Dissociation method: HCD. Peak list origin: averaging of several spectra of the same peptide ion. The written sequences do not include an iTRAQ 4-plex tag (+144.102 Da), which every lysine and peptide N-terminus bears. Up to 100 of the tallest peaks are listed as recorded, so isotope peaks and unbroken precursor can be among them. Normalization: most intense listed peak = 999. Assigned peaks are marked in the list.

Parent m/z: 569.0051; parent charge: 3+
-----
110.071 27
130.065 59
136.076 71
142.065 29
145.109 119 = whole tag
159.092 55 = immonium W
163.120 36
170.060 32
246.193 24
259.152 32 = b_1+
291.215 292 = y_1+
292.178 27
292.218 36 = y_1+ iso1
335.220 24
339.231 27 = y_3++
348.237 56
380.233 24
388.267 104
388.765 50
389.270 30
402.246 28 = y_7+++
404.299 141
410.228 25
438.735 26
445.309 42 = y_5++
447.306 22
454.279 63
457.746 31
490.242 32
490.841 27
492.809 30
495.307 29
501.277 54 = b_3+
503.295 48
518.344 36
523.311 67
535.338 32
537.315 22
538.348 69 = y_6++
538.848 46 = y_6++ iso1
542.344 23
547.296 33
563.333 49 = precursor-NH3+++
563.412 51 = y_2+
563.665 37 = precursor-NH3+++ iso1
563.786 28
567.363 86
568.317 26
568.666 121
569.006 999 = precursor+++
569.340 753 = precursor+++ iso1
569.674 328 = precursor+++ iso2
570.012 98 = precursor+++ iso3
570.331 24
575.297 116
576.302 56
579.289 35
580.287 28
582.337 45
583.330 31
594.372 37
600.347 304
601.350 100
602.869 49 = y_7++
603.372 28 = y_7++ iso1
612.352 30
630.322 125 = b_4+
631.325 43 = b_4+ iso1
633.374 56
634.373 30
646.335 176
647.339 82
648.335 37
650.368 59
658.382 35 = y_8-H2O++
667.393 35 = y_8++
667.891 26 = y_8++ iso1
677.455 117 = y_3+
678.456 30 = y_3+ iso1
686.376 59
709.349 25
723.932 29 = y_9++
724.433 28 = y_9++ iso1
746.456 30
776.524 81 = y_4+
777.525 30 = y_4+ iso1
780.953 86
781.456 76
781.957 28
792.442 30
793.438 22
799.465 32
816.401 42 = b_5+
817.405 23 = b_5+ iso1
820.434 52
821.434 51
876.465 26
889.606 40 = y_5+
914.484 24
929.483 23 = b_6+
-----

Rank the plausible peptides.
NIEEWLVNKK
Estimated confidence: very strong